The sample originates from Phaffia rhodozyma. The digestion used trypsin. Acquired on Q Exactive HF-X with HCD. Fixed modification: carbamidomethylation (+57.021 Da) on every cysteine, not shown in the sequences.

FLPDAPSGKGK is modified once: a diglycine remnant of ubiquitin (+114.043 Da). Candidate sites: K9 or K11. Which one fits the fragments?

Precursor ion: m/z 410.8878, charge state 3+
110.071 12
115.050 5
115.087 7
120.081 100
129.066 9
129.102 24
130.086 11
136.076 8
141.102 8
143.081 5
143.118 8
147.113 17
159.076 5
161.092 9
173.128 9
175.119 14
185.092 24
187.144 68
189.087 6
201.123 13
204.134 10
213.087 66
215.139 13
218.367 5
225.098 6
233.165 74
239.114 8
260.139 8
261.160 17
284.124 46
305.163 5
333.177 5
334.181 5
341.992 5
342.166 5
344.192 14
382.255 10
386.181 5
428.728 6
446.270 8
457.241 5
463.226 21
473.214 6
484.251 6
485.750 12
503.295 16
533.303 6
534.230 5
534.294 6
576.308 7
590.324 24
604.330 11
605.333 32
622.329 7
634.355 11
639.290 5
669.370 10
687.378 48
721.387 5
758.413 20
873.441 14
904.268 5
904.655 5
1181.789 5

With the modification at K9, the peptide reads FLPDAPSGK[GG]GK. Supporting ion data: y1 at 147.113 and y2 at 204.134. Fit: K9, not K11.

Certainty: confident
What each peak is:
147.113 y1
204.134 y2
446.270 y3
503.295 y4
590.324 y5
687.378 y6
344.192 y6(2+)
758.413 y7
873.441 y8
485.750 y9(2+)
261.160 b2
129.102 y1-H2O
130.086 y1-NH3
669.370 y6-H2O
233.165 a2
185.092 int. PS
213.087 int. PD
284.124 int. PDA
484.251 int. PSGK[GG]
120.081 immonium F